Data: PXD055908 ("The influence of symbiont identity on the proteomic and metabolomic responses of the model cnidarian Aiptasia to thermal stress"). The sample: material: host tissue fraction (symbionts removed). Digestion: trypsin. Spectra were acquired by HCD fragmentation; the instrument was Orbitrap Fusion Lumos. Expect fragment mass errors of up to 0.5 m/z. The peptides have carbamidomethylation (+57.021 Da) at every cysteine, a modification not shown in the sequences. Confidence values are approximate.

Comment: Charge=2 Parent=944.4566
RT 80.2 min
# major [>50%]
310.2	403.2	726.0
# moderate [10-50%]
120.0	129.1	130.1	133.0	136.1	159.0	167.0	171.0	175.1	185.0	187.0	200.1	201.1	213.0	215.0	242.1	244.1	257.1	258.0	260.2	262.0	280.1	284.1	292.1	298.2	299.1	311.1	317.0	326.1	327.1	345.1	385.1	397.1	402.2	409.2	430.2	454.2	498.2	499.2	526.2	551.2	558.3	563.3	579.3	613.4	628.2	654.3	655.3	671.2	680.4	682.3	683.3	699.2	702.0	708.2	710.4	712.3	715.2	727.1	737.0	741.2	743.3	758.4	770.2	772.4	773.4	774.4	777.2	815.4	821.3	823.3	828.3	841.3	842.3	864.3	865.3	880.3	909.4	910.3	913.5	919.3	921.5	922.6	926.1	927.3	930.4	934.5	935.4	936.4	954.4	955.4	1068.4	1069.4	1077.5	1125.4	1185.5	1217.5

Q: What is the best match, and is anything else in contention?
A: APDITVEDINGVTCPSLS
P(correct): 99%

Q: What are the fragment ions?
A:
y4: 403.2
y5: 563.3
y9: 934.5
b3: 284.1
b4: 397.1
b5: 498.2
b8: 841.3
b9: 954.4
b10: 1068.4
b11: 1125.4
y4-H2O: 385.1
b6-H2O: 579.3
b7-H2O: 708.2
b8-H2O: 823.3
prec-H2O²⁺: 935.4
b8 isotope: 842.3

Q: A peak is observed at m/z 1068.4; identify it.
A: The identity of the m/z 1068.4 peak is b10: the first 10 residues (APDITVEDIN), charge 1+.

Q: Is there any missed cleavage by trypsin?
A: There are none.